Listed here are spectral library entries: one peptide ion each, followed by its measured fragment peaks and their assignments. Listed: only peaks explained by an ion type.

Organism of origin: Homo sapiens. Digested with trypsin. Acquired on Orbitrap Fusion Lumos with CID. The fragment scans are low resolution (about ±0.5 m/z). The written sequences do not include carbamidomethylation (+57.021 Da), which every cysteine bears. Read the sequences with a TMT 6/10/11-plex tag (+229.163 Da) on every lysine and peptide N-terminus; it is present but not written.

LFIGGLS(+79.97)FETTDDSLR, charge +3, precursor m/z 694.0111
picco 490.25: 248 y4 or b2
picco 523.81: 651 b8-H3PO4(2+)
picco 587.28: 208 y5-H2O
picco 588.46: 999 b9-H3PO4(2+)
picco 603.28: 237 b3
picco 625.88: 203 y10(2+)
picco 637.24: 964 b9(2+)
picco 638.86: 366 b10-H3PO4(2+)
picco 678.96: 399 b10-H2O(2+)
picco 706.22: 343 y6
picco 796.05: 218 y14(2+) or b12(2+)
picco 807.27: 711 y7
picco 830.54: 266 b6
picco 896.93: 216 b14(2+)
picco 899.57: 240 b7-H3PO4
Confidence in the match: 99%

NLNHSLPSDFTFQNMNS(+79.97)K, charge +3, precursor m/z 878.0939
picco 376.26: 641 y1
picco 604.24: 582 b9(2+)
picco 677.86: 245 b10(2+)
picco 728.54: 421 b11(2+)
picco 795.47: 315 b5
picco 801.98: 338 b12(2+)
picco 804.49: 476 y5-H3PO4
picco 862.91: 996 y12(2+)
picco 865.74: 999 b13(2+)
picco 908.37: 995 b6
Confidence in the match: 99%